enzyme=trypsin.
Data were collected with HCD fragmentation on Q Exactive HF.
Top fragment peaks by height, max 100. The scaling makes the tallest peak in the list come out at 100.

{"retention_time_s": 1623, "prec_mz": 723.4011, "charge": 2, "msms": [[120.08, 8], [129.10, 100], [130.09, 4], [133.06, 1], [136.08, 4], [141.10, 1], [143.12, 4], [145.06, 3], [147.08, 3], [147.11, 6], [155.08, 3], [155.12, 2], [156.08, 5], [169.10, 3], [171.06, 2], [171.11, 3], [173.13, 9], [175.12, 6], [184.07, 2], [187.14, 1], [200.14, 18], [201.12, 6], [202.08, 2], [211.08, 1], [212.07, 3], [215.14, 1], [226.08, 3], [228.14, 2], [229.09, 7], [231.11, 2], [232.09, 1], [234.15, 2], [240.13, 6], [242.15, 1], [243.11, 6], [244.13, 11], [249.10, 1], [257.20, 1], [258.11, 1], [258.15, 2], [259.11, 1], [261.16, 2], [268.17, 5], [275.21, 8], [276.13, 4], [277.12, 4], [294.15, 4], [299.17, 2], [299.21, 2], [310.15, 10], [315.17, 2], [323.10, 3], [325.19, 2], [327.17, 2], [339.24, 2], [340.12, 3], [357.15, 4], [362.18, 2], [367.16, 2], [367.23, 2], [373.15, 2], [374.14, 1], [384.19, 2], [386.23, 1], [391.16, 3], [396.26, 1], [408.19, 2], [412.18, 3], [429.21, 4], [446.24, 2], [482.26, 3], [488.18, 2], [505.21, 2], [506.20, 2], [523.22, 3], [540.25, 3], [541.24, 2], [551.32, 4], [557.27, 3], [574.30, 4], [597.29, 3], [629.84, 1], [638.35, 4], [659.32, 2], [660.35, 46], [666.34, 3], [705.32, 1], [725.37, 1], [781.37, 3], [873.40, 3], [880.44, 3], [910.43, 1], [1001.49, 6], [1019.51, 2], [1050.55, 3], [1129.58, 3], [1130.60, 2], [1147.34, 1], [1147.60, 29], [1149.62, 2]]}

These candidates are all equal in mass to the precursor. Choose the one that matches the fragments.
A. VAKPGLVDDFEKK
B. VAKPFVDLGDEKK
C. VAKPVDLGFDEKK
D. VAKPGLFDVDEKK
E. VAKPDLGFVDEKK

A
b and y ions matched: 13 for A, 9 for B, 11 for C, 10 for D and 9 for E.

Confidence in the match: confident
Annotated peaks: y1 = 147.11, y2 = 275.21, y4 = 551.32, y5 = 666.34, y6 = 781.37, y7 = 880.44, y9 = 1050.55, y10 = 1147.60, y10++ = 574.30, y11++ = 638.35, b2 = 171.11, b3 = 299.21, b4 = 396.26, y1-H2O = 129.10, y1-NH3 = 130.09, y2-H2O = 257.20, y3-H2O = 386.23, y10-H2O = 1129.58, y11-NH3++ = 629.84, a2 = 143.12, F immonium = 120.08